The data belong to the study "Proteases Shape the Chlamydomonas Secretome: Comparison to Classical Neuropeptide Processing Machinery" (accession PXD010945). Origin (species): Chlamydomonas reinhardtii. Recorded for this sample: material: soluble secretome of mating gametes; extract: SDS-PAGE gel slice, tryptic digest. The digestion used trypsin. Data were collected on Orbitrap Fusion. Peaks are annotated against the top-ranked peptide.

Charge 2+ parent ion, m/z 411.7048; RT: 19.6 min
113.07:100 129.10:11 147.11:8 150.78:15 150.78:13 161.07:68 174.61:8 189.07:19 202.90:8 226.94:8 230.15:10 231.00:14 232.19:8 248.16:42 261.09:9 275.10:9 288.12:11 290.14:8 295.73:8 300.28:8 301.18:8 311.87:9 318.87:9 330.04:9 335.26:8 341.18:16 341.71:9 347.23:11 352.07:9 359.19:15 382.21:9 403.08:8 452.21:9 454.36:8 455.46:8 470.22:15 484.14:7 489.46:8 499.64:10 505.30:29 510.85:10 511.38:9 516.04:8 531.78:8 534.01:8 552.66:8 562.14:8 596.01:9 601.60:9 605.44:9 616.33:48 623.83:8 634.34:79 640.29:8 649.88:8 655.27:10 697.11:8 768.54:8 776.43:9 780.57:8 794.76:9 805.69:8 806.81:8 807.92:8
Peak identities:
129.10	y1-H2O+
147.11	y1+
161.07	a2+
189.07	b2+
230.15	y2-H2O+
248.16	y2+
288.12	internal-EGT
347.23	y3+
359.19	internal-GTVT
505.30	y5+
616.33	y6-H2O+
634.34	y6+
Plausible peptides:
#1 GMEGTVTK (confidence 0.99)
Mods: none | Molecular formula: C33H59N9O13S | Monoisotopic mass: 821.3953 Da | Cleavages seen: 5 of 7 | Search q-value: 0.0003 | Protein match: Ferredoxin thioredoxin reductase alpha chain domain-containing protein (CHLRE_16g687294v5, A8JA70) | Protein's organism: Chlamydomonas reinhardtii | Measured neutral mass: 821.395 Da | Order taken from the database: G1-M2, G4-T5